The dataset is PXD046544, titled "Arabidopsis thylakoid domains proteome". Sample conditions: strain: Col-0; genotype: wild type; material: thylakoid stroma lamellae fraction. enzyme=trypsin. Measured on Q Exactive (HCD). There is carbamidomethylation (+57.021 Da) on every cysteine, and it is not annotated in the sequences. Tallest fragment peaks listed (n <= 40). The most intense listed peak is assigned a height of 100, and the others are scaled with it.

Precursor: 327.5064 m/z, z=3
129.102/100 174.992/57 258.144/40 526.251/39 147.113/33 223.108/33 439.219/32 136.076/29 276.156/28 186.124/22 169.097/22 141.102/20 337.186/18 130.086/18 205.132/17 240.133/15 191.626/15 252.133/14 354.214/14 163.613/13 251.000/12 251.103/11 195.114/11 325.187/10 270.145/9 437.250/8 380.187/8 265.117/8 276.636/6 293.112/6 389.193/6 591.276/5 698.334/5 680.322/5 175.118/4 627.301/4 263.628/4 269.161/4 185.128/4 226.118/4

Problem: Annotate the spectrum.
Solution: [(147.11, "y1 +K"), (276.16, "y2 +E"), (439.22, "y3 +Y"), (526.25, "y4 +S"), (263.63, "y4++"), (627.30, "y5 +T"), (698.33, "y6 +A"), (186.12, "b2 +GK"), (354.21, "b4 +PA"), (129.10, "y1-H2O"), (130.09, "y1-NH3"), (258.14, "y2-H2O"), (680.32, "y6-H2O"), (389.19, "y7-H2O++"), (169.10, "b2-NH3"), (337.19, "b4-NH3"), (437.25, "b5-H2O"), (223.11, "internal SY-CO"), (251.10, "internal SY"), (252.13, "internal PAT-H2O"), (265.12, "internal YE-CO"), (270.15, "internal PAT"), (293.11, "internal YE"), (136.08, "imm Y")]

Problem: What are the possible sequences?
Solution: GKPATSYEK, 99%

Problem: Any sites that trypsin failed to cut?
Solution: No missed sites.